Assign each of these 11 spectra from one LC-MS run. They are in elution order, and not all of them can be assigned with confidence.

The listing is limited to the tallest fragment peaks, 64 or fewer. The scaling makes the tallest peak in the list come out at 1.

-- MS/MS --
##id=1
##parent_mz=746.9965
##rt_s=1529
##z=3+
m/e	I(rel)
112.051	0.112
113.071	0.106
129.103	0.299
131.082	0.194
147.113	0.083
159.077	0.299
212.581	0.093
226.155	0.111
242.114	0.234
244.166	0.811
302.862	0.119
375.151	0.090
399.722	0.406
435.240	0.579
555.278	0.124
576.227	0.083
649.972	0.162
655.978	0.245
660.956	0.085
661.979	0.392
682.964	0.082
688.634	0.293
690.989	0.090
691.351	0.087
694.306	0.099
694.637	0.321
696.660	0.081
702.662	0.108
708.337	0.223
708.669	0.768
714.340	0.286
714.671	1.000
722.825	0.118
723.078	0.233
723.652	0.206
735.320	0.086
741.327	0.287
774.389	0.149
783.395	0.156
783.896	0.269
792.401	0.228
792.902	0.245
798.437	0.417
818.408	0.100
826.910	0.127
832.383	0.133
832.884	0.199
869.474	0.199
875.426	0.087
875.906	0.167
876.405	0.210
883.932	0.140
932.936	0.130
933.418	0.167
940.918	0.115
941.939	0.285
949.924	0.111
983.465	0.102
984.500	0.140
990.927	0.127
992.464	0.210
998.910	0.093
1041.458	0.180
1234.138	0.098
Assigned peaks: y(1)-18 (129.103), a(2) (131.082), y(1) (147.113), b(2) (159.077), y(2)-18 (226.155), b(3)-18 (242.114), y(2) (244.166), b(4) (375.151), y(7)(2+) (399.722), y(8)(2+) (435.240), PAKEE internal (555.278), b(6) (576.227), y(13)-98(2+) (691.351), y(19)(3+) (694.306), prec-98(3+) (714.340), prec-17(3+) (741.327), y(15)-98(2+) (783.395), y(15)-98(2+) 13C (783.896), y(7) (798.437), y(16)-98(2+) (826.910), y(15)(2+) (832.383), y(15)(2+) 13C (832.884), y(8) (869.474), y(16)(2+) (875.906), y(16)(2+) 13C (876.405), y(17)-98(2+) (883.932), y(9) (984.500)
Candidates:
  ASTDNSPSS[Phospho]KAEDAPAKEEPK [85%]
  ASTDNSPS[Phospho]SKAEDAPAKEEPK [10%]
The peaks do not settle the modification site.
Stretches of unproven order: A1-S2, T3-D4, P7-E12, P15-E19

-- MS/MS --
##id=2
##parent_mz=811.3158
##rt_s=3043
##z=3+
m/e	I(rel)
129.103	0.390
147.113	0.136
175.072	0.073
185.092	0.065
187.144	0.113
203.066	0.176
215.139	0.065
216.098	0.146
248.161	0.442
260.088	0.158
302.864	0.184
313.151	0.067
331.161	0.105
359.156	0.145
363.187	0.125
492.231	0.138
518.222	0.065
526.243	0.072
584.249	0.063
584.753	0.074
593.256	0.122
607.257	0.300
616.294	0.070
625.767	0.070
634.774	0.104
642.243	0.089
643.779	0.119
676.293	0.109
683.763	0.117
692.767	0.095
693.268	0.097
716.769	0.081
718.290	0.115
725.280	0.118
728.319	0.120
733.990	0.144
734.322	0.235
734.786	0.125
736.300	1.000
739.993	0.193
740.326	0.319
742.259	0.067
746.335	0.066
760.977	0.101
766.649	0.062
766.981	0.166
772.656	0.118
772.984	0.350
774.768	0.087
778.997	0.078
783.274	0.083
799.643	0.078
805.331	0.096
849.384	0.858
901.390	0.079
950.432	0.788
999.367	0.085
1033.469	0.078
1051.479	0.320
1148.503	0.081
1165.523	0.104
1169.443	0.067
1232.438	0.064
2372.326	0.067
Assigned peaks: y(1)-18 (129.103), y(1) (147.113), a(2) (175.072), TI-28 internal (187.144), b(2) (203.066), TI internal (215.139), TN internal (216.098), y(2) (248.161), b(3) (260.088), a(4) (331.161), b(4) (359.156), y(3) (363.187), y(4) (492.231), y(9)(2+) (526.243), y(5) (607.257), b(6) (616.294), b(12)-98(2+) (642.243), b(13)-98(2+) (692.767), b(13)-98(2+) 13C (693.268), y(6)-18 (718.290), y(6) (736.300), b(14)-18(2+) (783.274), y(7) (849.384), b(9)-98 (901.390), y(8) (950.432), b(9) (999.367), y(9)-18 (1033.469), y(9) (1051.479), y(10)-17 (1148.503), y(10) (1165.523), b(11)-98 (1169.443)
Candidates:
  SDGVKES[Phospho]SES[Phospho]TNTTIEDEDTK [55%]
  SDGVKESS[Phospho]ES[Phospho]TNTTIEDEDTK [40%]
The peaks do not settle the modification site.

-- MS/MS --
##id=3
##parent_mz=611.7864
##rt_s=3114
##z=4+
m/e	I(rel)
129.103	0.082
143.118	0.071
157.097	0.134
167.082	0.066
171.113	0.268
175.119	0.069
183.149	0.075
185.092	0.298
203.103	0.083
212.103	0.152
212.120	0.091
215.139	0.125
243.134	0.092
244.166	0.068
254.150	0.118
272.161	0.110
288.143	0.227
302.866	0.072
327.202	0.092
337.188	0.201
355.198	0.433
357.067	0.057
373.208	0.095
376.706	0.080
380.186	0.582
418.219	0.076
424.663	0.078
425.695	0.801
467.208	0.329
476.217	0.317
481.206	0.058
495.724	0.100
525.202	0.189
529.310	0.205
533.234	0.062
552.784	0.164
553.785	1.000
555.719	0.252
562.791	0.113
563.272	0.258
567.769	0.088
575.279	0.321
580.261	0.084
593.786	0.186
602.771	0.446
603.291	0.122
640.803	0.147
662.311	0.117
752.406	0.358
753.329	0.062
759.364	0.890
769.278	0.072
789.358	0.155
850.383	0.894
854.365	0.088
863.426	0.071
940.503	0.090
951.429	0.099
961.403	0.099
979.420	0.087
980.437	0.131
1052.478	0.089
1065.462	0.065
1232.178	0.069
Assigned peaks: y(1)-18 (129.103), y(3)-98(2+) (157.097), b(3)-18(2+) (203.103), y(2) (244.166), y(10)(2+) (533.234), b(17)(3+) (563.272), b(11)-18(2+) (567.769), y(12)-17(2+) (602.771), b(12)-18(2+) (603.291), b(13)(2+) (640.803), y(8) (854.365), y(10) (1065.462)
Candidates:
  REHASIDAQSGAGVPNPSTSAS[Phospho]PK [80%]

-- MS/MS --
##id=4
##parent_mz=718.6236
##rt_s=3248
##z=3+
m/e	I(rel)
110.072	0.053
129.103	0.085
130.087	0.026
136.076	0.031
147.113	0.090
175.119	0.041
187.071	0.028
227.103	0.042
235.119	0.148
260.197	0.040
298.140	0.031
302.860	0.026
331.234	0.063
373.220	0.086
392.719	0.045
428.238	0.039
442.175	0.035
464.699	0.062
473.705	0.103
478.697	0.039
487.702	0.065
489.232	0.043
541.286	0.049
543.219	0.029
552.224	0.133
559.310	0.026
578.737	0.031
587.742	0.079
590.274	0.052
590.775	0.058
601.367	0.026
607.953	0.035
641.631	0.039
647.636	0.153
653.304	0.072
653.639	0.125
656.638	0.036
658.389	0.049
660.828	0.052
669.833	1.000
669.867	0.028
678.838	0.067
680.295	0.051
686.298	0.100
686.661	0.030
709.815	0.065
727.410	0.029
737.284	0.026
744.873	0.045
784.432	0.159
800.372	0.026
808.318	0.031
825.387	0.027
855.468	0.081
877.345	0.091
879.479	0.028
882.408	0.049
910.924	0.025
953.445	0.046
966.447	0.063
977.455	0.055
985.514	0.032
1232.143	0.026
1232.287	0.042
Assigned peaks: immonium H (110.072), y(1)-18 (129.103), y(1)-17 (130.087), y(1) (147.113), b(2) (235.119), y(2) (260.197), PEA internal (298.140), y(3) (331.234), y(10)-98(2+) (392.719), y(11)-98(2+) (428.238), b(11)-98(2+) (487.702), y(13)-98(2+) (541.286), b(12)-98(2+) (552.224), b(13)-98(2+) (587.742), y(13)(2+) (590.274), y(13)(2+) 13C (590.775), y(7) (601.367), y(8) (658.389), y(9)-98 (727.410), b(8) (737.284), y(10)-98 (784.432), b(9) (808.318), y(9) (825.387), y(11)-98 (855.468), b(10)-98 (877.345), y(10) (882.408), y(11) (953.445)
Candidates:
  HPGGGESDAS[Phospho]PEAGS[Phospho]GGGGVALK [99%]
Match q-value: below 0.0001
Stretches of unproven order: H1-P2, G3-D8, P11-E12, G17-V20

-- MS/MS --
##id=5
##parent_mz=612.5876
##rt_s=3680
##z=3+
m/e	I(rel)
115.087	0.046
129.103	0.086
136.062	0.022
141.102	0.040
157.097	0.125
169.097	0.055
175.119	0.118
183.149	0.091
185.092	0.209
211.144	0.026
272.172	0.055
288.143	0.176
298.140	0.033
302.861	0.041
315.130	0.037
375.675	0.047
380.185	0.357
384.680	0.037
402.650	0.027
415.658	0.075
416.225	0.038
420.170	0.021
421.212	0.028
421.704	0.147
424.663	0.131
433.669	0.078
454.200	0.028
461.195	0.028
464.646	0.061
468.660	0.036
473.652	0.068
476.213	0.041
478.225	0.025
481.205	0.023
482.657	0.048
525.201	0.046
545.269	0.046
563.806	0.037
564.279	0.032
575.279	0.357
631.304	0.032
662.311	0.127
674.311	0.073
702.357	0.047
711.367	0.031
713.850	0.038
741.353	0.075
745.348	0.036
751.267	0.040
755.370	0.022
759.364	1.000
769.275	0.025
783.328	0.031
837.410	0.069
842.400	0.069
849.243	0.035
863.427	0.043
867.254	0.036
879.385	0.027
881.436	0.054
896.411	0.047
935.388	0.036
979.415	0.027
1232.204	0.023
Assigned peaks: PS-28 internal (157.097), y(1) (175.119), PI-28 internal (183.149), PS internal (185.092), PI internal (211.144), y(5)(2+) (288.143), y(7)(2+) (380.185), b(8)-98(2+) (433.669), y(4)-17 (461.195), b(8)-18(2+) (473.652), y(4) (478.225), b(8)(2+) (482.657), y(5) (575.279), y(6) (662.311), y(7)-18 (741.353), y(7) (759.364), b(7)-98 (769.275), b(7)-18 (849.243), b(7) (867.254), b(9)-98 (979.415)
Candidates:
  TS[Phospho]SKESS[Phospho]PIPSPTSDR [25%]
  TSS[Phospho]KESS[Phospho]PIPSPTSDR [15%]
  T[Phospho]SSKESS[Phospho]PIPSPTSDR [10%]
  TS[Phospho]SKES[Phospho]SPIPSPTSDR [10%]
The peaks do not settle the modification site.

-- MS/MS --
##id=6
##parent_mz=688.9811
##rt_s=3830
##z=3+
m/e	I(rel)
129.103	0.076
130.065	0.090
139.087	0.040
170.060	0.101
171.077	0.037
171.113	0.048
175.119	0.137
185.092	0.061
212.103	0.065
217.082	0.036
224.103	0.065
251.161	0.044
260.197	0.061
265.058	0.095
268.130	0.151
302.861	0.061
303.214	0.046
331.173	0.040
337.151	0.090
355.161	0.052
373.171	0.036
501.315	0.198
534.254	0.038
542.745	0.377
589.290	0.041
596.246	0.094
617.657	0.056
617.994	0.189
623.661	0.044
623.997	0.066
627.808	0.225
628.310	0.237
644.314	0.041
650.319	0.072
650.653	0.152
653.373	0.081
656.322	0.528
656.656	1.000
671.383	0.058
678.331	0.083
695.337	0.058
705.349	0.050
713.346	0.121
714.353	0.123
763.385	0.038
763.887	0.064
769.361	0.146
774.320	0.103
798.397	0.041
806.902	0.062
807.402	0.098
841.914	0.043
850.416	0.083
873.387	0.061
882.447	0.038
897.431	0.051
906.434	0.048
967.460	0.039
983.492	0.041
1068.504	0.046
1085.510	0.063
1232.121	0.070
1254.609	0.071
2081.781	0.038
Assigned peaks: y(1) (175.119), y(4)(2+) (251.161), b(2) (265.058), b(3)-98 (268.130), y(2) (303.214), b(4)-98 (355.161), PTSS internal (373.171), y(4) (501.315), y(11)(2+) (627.808), y(11)(2+) 13C (628.310), prec-98(3+) (656.322), prec-98(3+) 13C (656.656), y(6)-98 (671.383), y(12)(2+) (678.331), b(8)-98 (713.346), y(14)(2+) (763.385), y(14)(2+) 13C (763.887), y(6) (769.361), y(15)(2+) (806.902), y(15)(2+) 13C (807.402), y(16)(2+) (850.416), y(7) (882.447), b(10)-98 (897.431), y(8) (983.492), b(12)-98 (1085.510), y(11) (1254.609)
Candidates:
  S[Phospho]PTSSVATPSSTIST[Phospho]PTKR [55%]
  S[Phospho]PTSSVATPSSTIS[Phospho]TPTKR [30%]
  SPT[Phospho]SSVATPSSTIST[Phospho]PTKR [5%]
The peaks do not settle the modification site.

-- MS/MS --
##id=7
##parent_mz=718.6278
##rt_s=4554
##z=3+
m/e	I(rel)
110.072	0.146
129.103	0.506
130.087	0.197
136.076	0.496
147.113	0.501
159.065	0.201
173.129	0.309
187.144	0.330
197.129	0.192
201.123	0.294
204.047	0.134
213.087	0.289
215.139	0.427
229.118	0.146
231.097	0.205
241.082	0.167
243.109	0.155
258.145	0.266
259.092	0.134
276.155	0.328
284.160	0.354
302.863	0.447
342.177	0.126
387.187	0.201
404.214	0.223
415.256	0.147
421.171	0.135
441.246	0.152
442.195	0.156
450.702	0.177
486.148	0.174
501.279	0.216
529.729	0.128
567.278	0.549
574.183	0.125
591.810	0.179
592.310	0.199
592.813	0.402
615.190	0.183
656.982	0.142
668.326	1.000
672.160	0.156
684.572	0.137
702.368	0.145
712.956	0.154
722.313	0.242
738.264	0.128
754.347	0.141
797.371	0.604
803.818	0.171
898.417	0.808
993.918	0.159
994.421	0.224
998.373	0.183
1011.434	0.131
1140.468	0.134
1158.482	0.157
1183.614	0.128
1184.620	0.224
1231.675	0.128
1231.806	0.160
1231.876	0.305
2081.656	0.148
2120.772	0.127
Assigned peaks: y(1)-18 (129.103), y(1)-17 (130.087), immonium Y (136.076), y(1) (147.113), SI-28 internal (173.129), a(2) (187.144), b(2)-18 (197.129), SI internal (201.123), ET-18 internal (213.087), b(2) (215.139), ET internal (231.097), EE-18 internal (241.082), y(2)-18 (258.145), EE internal (259.092), y(2) (276.155), b(3)-18 (284.160), y(3)-17 (387.187), y(3) (404.214), b(4) (415.256), YQE internal (421.171), y(4) (567.278), y(5) (668.326), prec-17(3+) (712.956), y(6) (797.371), y(7) (898.417), b(9) (998.373), b(11)-98 (1158.482)
Candidates:
  LTSIGS[Phospho]DEDEETETYQEK [85%]
  LTS[Phospho]IGSDEDEETETYQEK [10%]
The peaks do not settle the modification site.
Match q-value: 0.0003
Stretches of unproven order: L1-T2, S3-I4, G5-D9

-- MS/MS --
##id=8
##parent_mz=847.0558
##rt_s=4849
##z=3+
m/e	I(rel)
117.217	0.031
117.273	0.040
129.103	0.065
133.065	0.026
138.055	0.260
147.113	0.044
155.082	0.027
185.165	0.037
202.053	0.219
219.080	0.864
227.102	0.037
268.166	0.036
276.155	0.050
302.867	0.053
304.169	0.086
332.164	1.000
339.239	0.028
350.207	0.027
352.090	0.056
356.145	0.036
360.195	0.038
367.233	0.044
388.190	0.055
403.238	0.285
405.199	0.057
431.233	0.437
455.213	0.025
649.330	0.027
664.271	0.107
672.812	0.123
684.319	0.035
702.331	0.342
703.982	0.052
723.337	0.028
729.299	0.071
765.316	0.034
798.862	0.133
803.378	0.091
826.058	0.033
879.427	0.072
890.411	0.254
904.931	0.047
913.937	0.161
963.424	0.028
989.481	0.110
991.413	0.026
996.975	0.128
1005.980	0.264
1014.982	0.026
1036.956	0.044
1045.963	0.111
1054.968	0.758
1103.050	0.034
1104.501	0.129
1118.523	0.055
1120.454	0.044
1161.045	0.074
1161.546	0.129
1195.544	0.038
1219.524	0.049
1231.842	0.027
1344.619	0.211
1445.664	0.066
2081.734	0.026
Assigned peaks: y(1)-18 (129.103), y(1) (147.113), b(2)-64 (155.082), b(2) (219.080), PE internal (227.102), b(3)-64 (268.166), y(2) (276.155), a(3) (304.169), b(3) (332.164), PSS[Phospho] internal (352.090), PEE internal (356.145), M[Oxidation]IV internal (360.195), b(4)-64 (367.233), a(4) (403.238), y(3) (405.199), b(4) (431.233), PEEV internal (455.213), PSS[Phospho]PSK internal (664.271), y(12)(2+) (672.812), y(6)-18 (684.319), y(6) (702.331), y(13)(2+) (723.337), y(7) (803.378), y(16)(2+) (879.427), y(8) (890.411), y(17)-98(2+) (913.937), y(9) (989.481), y(19)-98(2+) (1005.980), y(19)-18(2+) (1045.963), y(19)(2+) (1054.968), y(20)(2+) (1104.501), y(10) (1118.523), y(21)(2+) (1161.045), y(21)(2+) 13C (1161.546), b(11) (1195.544), y(12) (1344.619), y(13) (1445.664)
Candidates:
  AM[Oxidation]IVPSS[Phospho]PSKTPEEVSTPAEEEK [98%]
Stretches of unproven order: A1-M2, P5-S7, P8-K10, P12-E13, P18-E20

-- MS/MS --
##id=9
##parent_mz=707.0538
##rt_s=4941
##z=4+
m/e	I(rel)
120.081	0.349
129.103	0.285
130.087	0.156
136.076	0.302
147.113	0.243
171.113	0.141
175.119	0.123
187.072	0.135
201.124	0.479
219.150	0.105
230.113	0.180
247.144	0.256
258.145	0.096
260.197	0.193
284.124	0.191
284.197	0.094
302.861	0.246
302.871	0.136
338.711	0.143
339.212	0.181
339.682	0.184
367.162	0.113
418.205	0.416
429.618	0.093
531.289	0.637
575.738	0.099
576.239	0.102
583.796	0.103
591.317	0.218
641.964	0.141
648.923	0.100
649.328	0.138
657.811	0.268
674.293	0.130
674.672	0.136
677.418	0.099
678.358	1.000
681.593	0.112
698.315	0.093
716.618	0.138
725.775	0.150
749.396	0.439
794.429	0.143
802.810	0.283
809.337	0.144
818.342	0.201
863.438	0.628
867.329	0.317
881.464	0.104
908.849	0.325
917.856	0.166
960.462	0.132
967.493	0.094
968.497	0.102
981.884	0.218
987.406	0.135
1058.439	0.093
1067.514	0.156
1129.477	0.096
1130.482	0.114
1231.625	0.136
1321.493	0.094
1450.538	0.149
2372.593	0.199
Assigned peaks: immonium F (120.081), y(1) (175.119), b(2) (187.072), TQ internal (230.113), EK internal (258.145), EPG internal (284.124), y(5)(2+) (339.682), y(3) (418.205), y(4) (531.289), y(5) (678.358), b(19)(3+) (716.618), b(12)(2+) (725.775), y(6) (749.396), b(14)(2+) (802.810), b(15)-98(2+) (818.342), y(7) (863.438), b(15)(2+) (867.329), b(16)-18(2+) (908.849), b(16)(2+) (917.856), b(17)(2+) (981.884), b(11) (1321.493), b(12) (1450.538)
Candidates:
  GEDS[Phospho]SEEKHLEEPGETQNAFLNER [50%]
  GEDSS[Phospho]EEKHLEEPGETQNAFLNER [50%]
The peaks do not settle the modification site.

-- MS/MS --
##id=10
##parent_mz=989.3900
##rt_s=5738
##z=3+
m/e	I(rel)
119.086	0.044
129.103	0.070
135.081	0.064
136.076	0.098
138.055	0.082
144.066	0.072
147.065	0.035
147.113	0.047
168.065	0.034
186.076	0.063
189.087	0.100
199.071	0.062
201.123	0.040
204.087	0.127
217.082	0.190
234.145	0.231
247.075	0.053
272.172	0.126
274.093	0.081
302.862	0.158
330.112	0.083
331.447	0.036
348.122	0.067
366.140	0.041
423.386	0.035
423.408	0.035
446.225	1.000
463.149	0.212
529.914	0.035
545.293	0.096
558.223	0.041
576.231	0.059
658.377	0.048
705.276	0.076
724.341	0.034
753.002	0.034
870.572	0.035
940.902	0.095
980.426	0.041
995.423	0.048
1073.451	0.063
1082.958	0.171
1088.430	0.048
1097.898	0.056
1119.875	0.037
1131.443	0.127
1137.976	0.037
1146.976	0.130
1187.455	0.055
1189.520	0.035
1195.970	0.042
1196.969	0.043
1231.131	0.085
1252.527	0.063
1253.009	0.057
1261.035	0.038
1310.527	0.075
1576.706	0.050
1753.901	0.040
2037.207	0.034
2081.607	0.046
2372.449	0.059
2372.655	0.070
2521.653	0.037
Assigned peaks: y(1)-18 (129.103), y(1) (147.113), a(2) (189.087), b(2)-18 (199.071), b(2) (217.082), y(2) (234.145), MD internal (247.075), b(3)-18 (330.112), b(3) (348.122), y(4) (446.225), b(4) (463.149), y(5) (545.293), b(5)-18 (558.223), b(5) (576.231), y(6) (658.377), b(6) (705.276), y(18)-98(2+) (995.423), y(20)(2+) (1131.443), y(21)-98(2+) (1146.976), y(21)-17(2+) (1187.455), y(11) (1189.520), y(21)(2+) (1195.970), y(23)-98(2+) (1261.035)
Candidates:
  DTMDLESSSS[Phospho]EEEKEDDDDALVPDSK [40%]
  DTMDLESSS[Phospho]SEEEKEDDDDALVPDSK [40%]
The peaks do not settle the modification site.

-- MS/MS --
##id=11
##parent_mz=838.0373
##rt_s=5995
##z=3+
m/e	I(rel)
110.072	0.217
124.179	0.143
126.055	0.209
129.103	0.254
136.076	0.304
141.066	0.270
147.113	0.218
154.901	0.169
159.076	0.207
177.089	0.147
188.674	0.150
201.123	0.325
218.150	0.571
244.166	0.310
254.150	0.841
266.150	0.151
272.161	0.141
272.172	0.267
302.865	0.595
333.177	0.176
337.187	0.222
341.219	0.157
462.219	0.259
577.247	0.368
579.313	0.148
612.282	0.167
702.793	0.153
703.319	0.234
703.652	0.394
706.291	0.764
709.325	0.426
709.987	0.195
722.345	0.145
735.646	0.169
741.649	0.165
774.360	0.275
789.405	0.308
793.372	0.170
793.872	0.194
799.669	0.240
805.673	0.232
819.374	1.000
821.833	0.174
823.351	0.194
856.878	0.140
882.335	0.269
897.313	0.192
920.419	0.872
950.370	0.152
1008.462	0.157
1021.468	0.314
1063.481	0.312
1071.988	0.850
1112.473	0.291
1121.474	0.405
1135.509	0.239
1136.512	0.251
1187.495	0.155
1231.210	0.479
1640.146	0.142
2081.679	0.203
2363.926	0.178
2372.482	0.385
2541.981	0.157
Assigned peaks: y(1)-18 (129.103), b(2)-18 (141.066), y(1) (147.113), b(2) (159.076), y(2)-17 (201.123), y(2) (218.150), a(3) (244.166), b(3)-18 (254.150), PPA internal (266.150), b(3) (272.161), y(3) (333.177), PPAA internal (337.187), y(4) (462.219), y(5) (577.247), PPAALE internal (579.313), y(6) (706.291), y(7) (819.374), y(8) (920.419), y(9) (1021.468), y(21)-98(2+) (1071.988), y(21)-17(2+) (1112.473), y(10) (1135.509), y(10) 13C (1136.512)
Candidates:
  GTLPPAALESSDS[Phospho]ANTTIEDEDAK [45%]
  GTLPPAALES[Phospho]SDSANTTIEDEDAK [30%]
  GTLPPAALESS[Phospho]DSANTTIEDEDAK [25%]
The peaks do not settle the modification site.

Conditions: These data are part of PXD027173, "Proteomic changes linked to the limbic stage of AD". Organism: Homo sapiens. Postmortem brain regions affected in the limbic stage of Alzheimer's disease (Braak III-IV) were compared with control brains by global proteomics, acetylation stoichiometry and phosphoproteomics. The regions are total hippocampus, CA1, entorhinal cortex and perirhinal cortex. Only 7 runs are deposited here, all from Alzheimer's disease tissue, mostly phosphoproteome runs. The sample: material: brain tissue, entorhinal cortex; clinical group: Alzheimer's disease (Braak stage III-IV); extract: Fe(III)-IMAC phosphopeptide enrichment. The peptides come from proteins digested with trypsin. Instrument = Q Exactive HF; fragmentation = HCD.